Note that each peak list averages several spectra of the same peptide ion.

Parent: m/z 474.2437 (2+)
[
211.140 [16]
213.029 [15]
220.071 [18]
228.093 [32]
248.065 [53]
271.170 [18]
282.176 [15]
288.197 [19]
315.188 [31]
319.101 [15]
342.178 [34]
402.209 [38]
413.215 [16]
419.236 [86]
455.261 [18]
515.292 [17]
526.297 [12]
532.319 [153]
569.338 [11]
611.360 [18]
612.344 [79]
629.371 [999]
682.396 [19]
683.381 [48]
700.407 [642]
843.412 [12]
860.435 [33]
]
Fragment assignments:
y2 +LR	288.197
y3 +M	419.236
y4 +L	532.319
y5 +P	629.371
y5 2+	315.188
y6 +A	700.407
y7 +C(cam)	860.435
b2 +SC(cam)	248.065
b3 +A	319.101
y2-NH3	271.170
y3-NH3	402.209
y4-NH3	515.292
y5-NH3	612.344
y6-NH3	683.381
y7-NH3	843.412
a2	220.071
PL internal	211.140
APL internal	282.176
PLM internal	342.178
APLM internal	413.215
PLML internal	455.261
Suggested sequence: SC(cam)APLMLR (0.99)
Modified residues: carbamidomethylation on C2; Residues the ladder does not order: L7-R8

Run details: The sample analysed here came from Zea mays. Acquired with CID fragmentation.